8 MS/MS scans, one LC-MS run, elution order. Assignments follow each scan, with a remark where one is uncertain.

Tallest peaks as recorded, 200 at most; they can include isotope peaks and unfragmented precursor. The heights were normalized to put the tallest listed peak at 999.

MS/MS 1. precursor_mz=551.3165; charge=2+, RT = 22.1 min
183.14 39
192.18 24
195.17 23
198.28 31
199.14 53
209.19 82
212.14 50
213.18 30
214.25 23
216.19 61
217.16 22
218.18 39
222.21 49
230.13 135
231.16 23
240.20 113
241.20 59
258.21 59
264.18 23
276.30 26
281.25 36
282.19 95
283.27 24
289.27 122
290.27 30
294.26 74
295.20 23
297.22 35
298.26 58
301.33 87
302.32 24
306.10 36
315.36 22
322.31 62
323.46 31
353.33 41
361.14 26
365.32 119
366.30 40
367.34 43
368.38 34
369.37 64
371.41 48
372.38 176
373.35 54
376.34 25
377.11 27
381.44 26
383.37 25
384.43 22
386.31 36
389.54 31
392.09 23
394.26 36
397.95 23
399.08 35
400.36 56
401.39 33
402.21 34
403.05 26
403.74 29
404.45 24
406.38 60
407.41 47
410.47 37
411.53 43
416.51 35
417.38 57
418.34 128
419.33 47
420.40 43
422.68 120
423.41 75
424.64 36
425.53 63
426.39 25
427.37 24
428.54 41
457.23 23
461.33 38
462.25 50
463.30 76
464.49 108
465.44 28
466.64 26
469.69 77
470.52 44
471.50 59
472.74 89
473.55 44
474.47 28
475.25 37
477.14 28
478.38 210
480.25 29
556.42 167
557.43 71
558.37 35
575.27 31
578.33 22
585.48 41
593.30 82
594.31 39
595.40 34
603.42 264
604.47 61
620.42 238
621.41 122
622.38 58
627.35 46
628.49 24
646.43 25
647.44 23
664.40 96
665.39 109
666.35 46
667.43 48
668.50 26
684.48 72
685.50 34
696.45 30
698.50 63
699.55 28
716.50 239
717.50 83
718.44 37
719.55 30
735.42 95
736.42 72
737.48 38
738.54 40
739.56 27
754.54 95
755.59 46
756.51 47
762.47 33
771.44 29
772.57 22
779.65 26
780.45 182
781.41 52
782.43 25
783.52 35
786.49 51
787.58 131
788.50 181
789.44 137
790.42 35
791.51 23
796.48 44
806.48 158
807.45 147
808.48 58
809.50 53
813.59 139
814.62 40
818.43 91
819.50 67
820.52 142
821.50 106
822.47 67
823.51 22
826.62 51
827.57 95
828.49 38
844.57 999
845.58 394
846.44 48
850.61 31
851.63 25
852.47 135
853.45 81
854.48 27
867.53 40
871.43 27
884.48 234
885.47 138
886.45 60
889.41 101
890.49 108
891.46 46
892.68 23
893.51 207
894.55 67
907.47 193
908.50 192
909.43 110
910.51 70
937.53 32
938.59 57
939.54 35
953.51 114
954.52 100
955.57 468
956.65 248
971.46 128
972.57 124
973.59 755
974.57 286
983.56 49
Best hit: KEGALK[Carbamidomethyl]EAAK
Confidence: 0.75
Precursor neutral mass: 1100.618 Da
Matched peaks: 218.18 y2; 230.13 a2; 240.20 b2-H2O; 258.21 b2; 289.27 y3; 297.22 b3-H2O; 386.31 b4; 418.34 y4; 419.33 y4 M+1; 603.42 y5; 604.47 y5 M+1; 684.48 b6; 685.50 b6 M+1; 716.50 y6; 717.50 y6 M+1; 787.58 y7; 796.48 b7-NH3; 813.59 b7; 814.62 b7 M+1; 827.57 y8-NH3; 828.49 y8-NH3 M+1; 844.57 y8; 845.58 y8 M+1; 867.53 b8-NH3; 884.48 b8; 885.47 b8 M+1; 937.53 b9-H2O; 938.59 b9-NH3; 939.54 b9-NH3 M+1; 955.57 b9; 956.65 b9 M+1; 973.59 y9; 974.57 y9 M+1

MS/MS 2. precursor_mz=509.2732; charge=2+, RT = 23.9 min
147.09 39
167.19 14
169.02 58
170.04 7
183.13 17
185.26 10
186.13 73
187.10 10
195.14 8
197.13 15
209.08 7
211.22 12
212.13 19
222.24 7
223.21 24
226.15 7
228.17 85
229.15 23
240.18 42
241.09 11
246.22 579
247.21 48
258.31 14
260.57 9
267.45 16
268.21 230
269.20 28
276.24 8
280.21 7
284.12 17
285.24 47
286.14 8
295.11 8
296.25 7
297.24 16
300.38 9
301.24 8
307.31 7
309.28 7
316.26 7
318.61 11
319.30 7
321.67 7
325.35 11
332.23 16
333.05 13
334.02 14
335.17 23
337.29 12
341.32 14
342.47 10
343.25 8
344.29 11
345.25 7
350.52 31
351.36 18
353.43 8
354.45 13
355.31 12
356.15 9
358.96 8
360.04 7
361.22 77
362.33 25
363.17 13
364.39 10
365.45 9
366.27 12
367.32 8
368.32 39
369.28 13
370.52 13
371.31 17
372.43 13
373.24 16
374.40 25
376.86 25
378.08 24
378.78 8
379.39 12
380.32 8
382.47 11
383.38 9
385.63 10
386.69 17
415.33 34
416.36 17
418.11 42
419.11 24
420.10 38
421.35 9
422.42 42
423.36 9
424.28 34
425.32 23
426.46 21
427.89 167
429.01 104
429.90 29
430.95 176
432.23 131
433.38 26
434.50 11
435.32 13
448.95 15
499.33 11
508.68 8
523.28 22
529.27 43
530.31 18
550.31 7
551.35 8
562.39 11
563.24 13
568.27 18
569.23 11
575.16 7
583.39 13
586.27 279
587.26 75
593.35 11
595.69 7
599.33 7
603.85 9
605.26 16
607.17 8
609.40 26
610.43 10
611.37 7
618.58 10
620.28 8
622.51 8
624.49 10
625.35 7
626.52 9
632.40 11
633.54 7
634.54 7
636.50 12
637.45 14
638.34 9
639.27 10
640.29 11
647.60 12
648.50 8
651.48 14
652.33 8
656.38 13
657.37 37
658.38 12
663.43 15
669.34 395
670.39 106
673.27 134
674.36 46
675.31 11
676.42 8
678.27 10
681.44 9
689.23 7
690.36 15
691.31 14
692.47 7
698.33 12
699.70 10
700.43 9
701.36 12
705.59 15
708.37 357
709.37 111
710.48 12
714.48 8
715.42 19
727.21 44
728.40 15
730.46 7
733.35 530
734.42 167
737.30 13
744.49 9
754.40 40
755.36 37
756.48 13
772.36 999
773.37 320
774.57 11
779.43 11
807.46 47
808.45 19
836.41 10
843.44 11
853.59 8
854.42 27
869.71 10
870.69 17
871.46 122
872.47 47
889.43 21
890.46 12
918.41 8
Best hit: VK[Carbamidomethyl]M[Oxidation]GPADVK
Confidence: 0.65
Precursor neutral mass: 1016.532 Da
Matched peaks: 147.09 y1; 228.17 y2-H2O; 246.22 y2; 268.21 b2-NH3; 285.24 b2; 361.22 y3; 362.33 y3 M+1; 432.23 b3 or y4; 529.27 y5; 530.31 y5 M+1; 586.27 y6 or b5; 657.37 b6; 658.38 b6 M+1; 733.35 y7; 734.42 y7 M+1; 754.40 b7-H2O; 772.36 b7; 773.37 b7 M+1; 854.42 b8-NH3; 871.46 b8; 872.47 b8 M+1

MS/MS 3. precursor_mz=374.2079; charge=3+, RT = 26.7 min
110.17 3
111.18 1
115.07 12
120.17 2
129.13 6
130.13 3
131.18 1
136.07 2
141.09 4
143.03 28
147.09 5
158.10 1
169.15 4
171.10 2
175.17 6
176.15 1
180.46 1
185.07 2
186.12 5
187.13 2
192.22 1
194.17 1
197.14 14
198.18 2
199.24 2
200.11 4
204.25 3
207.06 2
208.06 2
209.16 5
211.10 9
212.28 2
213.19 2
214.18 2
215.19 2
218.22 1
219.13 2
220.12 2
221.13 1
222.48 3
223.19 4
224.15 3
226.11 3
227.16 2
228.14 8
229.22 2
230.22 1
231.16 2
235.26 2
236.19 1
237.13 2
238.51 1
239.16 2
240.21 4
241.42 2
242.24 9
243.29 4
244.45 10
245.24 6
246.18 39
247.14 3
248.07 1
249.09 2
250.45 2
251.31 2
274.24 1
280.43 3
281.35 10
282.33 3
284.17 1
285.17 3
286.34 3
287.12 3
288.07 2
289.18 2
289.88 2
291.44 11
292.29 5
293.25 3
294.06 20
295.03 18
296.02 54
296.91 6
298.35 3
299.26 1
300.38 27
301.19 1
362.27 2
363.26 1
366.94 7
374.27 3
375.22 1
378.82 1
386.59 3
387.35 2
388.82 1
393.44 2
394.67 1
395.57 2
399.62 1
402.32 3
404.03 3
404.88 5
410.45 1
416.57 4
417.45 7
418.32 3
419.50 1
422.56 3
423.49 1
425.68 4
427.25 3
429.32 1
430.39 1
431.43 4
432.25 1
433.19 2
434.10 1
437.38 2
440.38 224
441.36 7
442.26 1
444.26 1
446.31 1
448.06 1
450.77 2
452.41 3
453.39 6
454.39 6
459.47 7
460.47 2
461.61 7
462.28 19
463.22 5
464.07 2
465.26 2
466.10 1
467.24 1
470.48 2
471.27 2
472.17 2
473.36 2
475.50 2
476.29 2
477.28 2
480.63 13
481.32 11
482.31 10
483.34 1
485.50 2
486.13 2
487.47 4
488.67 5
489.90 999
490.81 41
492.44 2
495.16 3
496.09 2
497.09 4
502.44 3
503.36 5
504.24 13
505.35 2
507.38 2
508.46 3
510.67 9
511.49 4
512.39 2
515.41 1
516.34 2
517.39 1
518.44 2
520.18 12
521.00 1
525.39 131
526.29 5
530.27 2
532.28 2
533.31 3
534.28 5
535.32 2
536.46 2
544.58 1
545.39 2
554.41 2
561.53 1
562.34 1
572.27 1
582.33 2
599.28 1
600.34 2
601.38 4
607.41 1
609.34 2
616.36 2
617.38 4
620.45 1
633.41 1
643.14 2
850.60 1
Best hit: AAVFDEK[Carbamidomethyl]RK
Confidence: 0.60
Next best: AAVFDEKRK[Carbamidomethyl] (0.05)
Precursor neutral mass: 1119.602 Da
Matched peaks, taking the likeliest candidate: 143.03 b2; 294.06 y6+++; 300.38 y4-H2O++; 440.38 y6++; 489.90 y7++; 525.39 y8++

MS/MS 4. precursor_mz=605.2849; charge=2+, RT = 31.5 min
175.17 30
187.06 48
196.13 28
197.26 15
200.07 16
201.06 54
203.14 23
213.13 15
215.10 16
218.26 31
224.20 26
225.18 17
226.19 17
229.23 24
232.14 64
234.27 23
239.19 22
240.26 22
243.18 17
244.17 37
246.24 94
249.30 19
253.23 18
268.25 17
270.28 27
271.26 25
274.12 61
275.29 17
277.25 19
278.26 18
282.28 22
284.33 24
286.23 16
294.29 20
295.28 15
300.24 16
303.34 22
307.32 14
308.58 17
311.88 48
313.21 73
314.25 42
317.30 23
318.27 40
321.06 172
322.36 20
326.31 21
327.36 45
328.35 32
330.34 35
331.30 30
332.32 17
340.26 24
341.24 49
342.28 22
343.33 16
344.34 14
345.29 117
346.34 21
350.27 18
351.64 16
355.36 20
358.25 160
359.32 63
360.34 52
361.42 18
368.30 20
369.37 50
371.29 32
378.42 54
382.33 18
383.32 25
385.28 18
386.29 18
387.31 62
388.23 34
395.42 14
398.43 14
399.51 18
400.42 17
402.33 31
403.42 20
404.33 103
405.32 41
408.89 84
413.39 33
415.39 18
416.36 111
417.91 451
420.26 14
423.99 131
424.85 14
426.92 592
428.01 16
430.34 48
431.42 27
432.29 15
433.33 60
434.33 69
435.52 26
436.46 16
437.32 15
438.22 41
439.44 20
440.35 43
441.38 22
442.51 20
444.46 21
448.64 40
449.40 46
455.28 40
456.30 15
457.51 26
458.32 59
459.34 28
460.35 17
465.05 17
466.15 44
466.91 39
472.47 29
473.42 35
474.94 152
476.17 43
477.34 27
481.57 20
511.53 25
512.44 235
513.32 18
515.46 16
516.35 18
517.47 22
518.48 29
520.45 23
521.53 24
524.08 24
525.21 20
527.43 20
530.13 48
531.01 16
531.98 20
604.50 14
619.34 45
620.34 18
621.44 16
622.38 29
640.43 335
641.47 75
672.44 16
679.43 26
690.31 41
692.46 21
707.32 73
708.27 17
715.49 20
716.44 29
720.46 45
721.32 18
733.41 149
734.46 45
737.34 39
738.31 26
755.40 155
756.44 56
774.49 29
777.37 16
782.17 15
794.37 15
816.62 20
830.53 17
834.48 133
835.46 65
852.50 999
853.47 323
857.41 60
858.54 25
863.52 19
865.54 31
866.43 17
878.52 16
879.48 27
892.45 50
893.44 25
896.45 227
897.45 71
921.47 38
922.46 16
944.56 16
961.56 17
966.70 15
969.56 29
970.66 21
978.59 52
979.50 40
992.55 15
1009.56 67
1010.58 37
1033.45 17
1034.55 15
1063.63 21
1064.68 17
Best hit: DAGNPN[Deamidated]HSAIGR
Confidence: 0.98
Theoretical neutral mass: 1208.5534 Da
Intensity explained: 46%
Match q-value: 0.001
Precursor neutral mass: 1208.555 Da
Residues the ladder does not order: D1-A2
Matched peaks: 175.17 y1; 187.06 b2; 232.14 y2; 244.17 b3; 321.06 y6++; 340.26 b4-H2O; 341.24 b4-NH3; 345.29 y3; 358.25 b4; 416.36 y4; 417.91 y8-H2O++; 426.92 y8++; 438.22 b5-NH3; 455.28 b5; 456.30 b5 M+1; 474.94 y9-H2O++; 512.44 y10++; 622.38 y6-H2O; 640.43 y6; 641.47 y6 M+1; 690.31 b7-NH3; 707.32 b7; 708.27 b7 M+1; 755.40 y7; 756.44 y7 M+1; 834.48 y8-H2O; 852.50 y8; 853.47 y8 M+1

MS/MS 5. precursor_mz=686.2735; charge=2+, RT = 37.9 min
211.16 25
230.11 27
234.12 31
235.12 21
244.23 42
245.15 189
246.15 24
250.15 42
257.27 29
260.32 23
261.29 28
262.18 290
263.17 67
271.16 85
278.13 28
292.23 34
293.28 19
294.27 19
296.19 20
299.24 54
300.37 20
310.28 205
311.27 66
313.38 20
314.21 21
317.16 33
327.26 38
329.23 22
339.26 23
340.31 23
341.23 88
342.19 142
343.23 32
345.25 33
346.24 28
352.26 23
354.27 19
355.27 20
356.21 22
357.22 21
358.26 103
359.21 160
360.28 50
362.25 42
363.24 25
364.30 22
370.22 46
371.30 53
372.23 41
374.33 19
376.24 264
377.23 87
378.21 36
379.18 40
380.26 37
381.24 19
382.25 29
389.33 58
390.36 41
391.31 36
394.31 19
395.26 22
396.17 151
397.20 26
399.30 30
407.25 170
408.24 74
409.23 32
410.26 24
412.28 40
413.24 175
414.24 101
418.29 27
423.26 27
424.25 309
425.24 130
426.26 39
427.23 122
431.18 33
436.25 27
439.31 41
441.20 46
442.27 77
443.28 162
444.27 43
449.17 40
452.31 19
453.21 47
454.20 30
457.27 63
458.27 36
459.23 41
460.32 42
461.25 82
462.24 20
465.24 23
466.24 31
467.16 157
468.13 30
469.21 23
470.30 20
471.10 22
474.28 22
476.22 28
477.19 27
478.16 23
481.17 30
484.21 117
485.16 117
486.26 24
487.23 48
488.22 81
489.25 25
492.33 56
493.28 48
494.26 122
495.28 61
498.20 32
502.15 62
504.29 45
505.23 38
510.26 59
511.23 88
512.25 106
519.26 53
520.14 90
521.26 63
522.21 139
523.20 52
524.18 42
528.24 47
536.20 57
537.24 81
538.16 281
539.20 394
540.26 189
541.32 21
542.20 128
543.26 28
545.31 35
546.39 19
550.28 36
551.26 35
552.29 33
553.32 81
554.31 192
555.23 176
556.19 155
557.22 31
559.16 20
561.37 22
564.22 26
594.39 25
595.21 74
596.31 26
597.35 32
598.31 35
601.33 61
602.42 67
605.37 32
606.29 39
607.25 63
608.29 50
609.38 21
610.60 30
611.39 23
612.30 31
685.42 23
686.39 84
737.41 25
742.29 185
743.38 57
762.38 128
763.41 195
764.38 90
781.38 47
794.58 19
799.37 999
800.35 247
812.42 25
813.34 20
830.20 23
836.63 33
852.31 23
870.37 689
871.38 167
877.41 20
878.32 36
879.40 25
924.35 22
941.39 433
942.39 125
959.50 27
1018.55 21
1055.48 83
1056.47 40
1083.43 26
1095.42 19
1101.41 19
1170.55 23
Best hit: GGSN[Deamidated]NAAGAEEAAHD
Confidence: 0.70
Next best: GGSNN[Deamidated]AAGAEEAAHD (0.25)
Precursor neutral mass: 1370.532 Da
Matched peaks, taking the likeliest candidate: 271.16 y2; 317.16 b4; 342.19 y3; 413.24 y4; 431.18 b5; 484.21 b6-H2O; 502.15 b6; 542.20 y5; 543.26 y5 M+1; 612.30 b8-H2O; 742.29 y7; 743.38 y7 M+1; 781.38 y8-H2O; 799.37 y8; 800.35 y8 M+1; 870.37 y9; 871.38 y9 M+1; 941.39 y10; 1055.48 y11; 1056.47 y11 M+1; 1083.43 b13-H2O

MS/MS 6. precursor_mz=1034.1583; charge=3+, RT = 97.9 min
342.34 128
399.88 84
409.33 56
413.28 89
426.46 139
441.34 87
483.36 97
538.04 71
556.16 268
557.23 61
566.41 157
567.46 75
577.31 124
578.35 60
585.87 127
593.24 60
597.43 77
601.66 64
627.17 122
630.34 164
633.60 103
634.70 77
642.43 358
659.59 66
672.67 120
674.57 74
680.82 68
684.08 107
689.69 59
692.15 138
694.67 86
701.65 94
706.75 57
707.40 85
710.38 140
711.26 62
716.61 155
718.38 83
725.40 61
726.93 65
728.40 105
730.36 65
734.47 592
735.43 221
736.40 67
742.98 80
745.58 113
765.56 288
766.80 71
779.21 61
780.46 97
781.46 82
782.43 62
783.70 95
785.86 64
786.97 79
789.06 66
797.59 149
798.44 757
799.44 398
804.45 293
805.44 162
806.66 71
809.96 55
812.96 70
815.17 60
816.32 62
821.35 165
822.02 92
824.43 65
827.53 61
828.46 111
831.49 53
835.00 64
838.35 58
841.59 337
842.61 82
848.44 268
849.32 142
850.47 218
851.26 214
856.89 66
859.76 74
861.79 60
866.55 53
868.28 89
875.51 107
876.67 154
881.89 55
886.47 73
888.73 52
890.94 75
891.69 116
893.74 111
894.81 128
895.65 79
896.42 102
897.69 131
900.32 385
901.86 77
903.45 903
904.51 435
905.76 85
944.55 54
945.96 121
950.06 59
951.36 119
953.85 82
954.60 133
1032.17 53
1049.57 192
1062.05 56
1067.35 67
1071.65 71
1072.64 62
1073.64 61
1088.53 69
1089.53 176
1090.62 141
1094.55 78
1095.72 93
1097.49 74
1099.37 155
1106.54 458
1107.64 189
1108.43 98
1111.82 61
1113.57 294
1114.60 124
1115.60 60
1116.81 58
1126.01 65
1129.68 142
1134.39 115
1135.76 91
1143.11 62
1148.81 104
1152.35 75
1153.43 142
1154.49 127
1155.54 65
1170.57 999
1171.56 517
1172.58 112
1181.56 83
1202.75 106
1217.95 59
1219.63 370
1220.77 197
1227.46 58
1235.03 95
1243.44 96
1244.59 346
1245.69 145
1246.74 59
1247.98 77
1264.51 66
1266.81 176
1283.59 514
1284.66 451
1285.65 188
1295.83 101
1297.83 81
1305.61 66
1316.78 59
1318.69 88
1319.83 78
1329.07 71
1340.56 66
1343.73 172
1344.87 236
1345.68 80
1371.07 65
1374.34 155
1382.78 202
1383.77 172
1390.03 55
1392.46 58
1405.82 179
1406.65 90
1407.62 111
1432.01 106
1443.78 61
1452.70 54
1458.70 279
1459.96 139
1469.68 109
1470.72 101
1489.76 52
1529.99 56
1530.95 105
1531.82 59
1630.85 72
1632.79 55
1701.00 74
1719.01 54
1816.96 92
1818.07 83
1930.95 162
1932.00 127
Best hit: YAADLNRVPEDVDATSVIGNSNPAGM[Oxidation]HNR with an M+1 precursor
Confidence: 0.70
Next best: YAADLNRVPEDVDATSVIGNSN[Deamidated]PAGM[Oxidation]HNR (0.15)
Precursor neutral mass: 3099.453 Da (M+1 peak)
Matched peaks, taking the likeliest candidate: 399.88 y7++; 585.87 y11++; 630.34 y5; 642.43 y12++; 765.56 b14++; 785.86 y15++; 798.44 y7; 799.44 y7 M+1; 804.45 b7; 805.44 b7 M+1; 821.35 y16++; 875.51 a8; 886.47 b8-NH3; 903.45 b8; 904.51 b8 M+1; 1094.55 b21++; 1099.37 y21++; 1113.57 y10; 1114.60 y10 M+1; 1129.68 b10; 1148.81 y22++; 1170.57 y11; 1171.56 y11 M+1; 1244.59 b11; 1245.69 b11 M+1; 1283.59 y12; 1284.66 y12 M+1; 1343.73 b12; 1382.78 y13; 1383.77 y13 M+1; 1452.70 y14-NH3; 1458.70 b13; 1469.68 y14; 1470.72 y14 M+1; 1630.85 b15; 1816.96 b17; 1818.07 b17 M+1

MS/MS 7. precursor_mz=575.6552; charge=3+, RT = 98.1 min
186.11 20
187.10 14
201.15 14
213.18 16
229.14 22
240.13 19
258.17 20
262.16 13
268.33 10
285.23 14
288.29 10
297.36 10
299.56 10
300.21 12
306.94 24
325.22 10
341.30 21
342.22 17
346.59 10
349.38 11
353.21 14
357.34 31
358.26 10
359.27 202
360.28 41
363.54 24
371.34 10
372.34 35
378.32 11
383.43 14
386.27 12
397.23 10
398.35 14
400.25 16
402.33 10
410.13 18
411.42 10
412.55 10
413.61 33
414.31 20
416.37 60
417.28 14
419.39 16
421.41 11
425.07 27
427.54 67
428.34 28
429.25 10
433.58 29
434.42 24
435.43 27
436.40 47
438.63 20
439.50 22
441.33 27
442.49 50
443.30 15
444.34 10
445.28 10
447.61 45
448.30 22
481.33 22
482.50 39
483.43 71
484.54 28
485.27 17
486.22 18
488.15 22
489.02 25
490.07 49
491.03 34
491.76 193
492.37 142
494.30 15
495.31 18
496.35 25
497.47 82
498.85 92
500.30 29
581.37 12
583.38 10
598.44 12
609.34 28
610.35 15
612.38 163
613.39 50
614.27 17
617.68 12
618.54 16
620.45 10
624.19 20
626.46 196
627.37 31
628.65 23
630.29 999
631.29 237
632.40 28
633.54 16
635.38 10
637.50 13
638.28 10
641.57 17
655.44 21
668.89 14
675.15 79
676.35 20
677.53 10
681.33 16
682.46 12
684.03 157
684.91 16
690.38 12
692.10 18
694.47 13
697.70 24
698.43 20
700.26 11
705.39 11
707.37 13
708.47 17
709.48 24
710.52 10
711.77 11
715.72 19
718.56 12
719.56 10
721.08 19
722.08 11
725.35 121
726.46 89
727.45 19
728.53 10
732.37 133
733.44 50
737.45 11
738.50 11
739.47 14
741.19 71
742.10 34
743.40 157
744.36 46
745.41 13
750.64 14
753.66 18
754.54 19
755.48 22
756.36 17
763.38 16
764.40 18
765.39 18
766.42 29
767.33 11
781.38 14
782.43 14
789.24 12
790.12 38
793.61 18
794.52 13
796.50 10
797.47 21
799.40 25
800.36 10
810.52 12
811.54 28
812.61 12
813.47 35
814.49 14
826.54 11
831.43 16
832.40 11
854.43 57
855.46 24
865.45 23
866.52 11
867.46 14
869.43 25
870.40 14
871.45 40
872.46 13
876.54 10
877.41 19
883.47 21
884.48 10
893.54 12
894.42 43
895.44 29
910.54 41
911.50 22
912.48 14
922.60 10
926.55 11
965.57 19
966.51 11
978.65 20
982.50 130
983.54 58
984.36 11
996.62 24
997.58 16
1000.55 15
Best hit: VK[Carbamidomethyl]DIIVEQLGVDPDK
Confidence: 0.70
Precursor neutral mass: 1723.944 Da
Matched peaks: 359.27 y3; 360.28 y3 M+1; 491.76 b8++ or y9-H2O++; 612.38 y6-H2O; 613.39 y6-H2O M+1; 626.46 b5 or b11++; 630.29 y6; 631.29 y6 M+1; 684.03 b12++; 725.35 b6; 732.37 b13++; 743.40 y7; 744.36 y7 M+1; 871.45 y8; 872.46 y8 M+1; 982.50 b8; 983.54 b8 M+1

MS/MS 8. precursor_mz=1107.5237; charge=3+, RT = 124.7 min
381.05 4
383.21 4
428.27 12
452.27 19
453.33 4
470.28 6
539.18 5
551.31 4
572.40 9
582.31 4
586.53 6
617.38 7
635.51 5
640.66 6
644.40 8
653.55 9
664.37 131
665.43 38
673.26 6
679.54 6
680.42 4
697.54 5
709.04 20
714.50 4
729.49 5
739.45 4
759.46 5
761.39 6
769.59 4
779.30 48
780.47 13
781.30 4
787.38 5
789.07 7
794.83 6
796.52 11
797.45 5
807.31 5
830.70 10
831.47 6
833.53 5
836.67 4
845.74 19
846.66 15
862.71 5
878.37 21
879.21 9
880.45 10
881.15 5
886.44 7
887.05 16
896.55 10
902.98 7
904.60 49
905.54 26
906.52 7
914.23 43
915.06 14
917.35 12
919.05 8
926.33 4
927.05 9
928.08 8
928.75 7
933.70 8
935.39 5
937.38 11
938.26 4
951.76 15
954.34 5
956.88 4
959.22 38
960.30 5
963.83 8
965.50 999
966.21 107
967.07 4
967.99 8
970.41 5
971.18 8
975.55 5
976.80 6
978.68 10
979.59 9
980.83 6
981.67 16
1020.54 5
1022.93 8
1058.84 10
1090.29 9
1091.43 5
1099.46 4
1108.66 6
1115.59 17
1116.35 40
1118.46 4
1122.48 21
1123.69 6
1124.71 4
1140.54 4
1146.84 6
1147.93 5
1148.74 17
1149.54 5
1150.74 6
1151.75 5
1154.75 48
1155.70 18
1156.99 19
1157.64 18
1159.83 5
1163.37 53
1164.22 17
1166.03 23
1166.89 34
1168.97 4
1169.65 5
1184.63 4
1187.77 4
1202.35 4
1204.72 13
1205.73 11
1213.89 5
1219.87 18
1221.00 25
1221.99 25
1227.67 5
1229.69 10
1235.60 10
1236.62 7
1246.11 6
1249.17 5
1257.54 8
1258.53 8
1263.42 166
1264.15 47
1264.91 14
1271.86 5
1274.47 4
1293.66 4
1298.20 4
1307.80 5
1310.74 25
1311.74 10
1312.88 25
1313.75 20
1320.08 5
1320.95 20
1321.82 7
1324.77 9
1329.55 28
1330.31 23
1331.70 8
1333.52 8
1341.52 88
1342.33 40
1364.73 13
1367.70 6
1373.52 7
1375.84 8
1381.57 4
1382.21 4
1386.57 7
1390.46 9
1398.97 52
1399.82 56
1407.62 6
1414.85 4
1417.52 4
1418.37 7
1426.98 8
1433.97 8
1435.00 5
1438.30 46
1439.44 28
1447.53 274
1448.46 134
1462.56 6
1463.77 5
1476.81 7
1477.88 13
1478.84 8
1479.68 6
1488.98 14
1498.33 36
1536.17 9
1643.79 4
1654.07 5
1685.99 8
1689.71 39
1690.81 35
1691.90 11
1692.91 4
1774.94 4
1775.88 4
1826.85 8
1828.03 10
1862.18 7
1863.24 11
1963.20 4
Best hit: YYTPN[Deamidated]GVSIQAEGIHPDIEIEDVDPDAFSK
Confidence: 0.55
Next best: YYTPNGVSIQ[Deamidated]AEGIHPDIEIEDVDPDAFSK (0.05)
Precursor neutral mass: 3319.549 Da
Matched peaks, taking the likeliest candidate: 664.37 y6; 665.43 y6 M+1; 878.37 y8; 879.21 y8 M+1; 965.50 y27+++; 1122.48 y10; 1163.37 y21++; 1263.42 y23++; 1312.88 y24++; 1329.55 b24++; 1341.52 y25++; 1398.97 y26++; 1438.30 y27-H2O++; 1447.53 y27++; 1689.71 y15; 1690.81 y15 M+1

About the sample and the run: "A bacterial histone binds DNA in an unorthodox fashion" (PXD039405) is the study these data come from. Sample conditions: organism: Bdellovibrio bacteriovorus; material: cells; extract: sucrose gradient top fraction (soluble cytosolic proteins); method: LTQ Orbitrap Velos, CID, 120 min stepped gradient. Protease: trypsin. Fragment ions were generated by CID. Fragment m/z values are accurate only to about 0.5.